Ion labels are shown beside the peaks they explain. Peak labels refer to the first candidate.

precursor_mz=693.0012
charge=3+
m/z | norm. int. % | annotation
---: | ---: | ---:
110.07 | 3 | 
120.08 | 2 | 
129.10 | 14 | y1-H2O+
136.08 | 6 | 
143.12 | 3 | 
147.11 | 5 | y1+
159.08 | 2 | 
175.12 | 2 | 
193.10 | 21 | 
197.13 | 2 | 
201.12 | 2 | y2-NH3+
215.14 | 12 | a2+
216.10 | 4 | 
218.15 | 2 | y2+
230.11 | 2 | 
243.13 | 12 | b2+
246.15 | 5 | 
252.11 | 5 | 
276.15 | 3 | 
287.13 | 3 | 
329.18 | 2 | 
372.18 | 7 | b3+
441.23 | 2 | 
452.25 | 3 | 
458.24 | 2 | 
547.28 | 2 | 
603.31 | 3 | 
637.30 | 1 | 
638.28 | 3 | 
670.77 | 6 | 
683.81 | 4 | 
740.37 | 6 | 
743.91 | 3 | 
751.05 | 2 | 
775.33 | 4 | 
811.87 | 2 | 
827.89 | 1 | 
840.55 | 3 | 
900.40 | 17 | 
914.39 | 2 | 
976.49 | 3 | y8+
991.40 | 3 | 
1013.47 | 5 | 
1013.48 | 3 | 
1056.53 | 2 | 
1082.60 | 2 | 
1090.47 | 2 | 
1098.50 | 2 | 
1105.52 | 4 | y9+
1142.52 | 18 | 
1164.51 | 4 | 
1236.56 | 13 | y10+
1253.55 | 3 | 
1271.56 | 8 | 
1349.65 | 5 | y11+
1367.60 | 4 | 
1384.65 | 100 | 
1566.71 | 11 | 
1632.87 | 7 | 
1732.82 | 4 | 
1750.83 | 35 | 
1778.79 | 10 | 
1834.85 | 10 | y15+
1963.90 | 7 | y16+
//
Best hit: LEEDQIIMEDQNC[Carbamidomethyl]KLAK
Confidence: 0.99
Mods: carbamidomethylation on C13 | Explained intensity: 21% | Cleavages seen: 9 of 16 | Source protein: Myosin-9 (Myh9, Q8VDD5) | Taxon: Mus musculus | Neutral mass: 2075.982 Da | Stretches of unproven order: D4-I6, D10-L15

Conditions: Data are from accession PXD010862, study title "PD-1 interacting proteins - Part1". Taxon: Mus musculus. Sample details: material: CD4+ effector T cells; extract: Strep-Tactin affinity purification of PD-1 complexes. Peptides were generated by digestion with trypsin. These spectra were measured on Orbitrap Fusion Lumos. Fragment peaks have been charge-reduced to 1+ wherever their charge could be determined.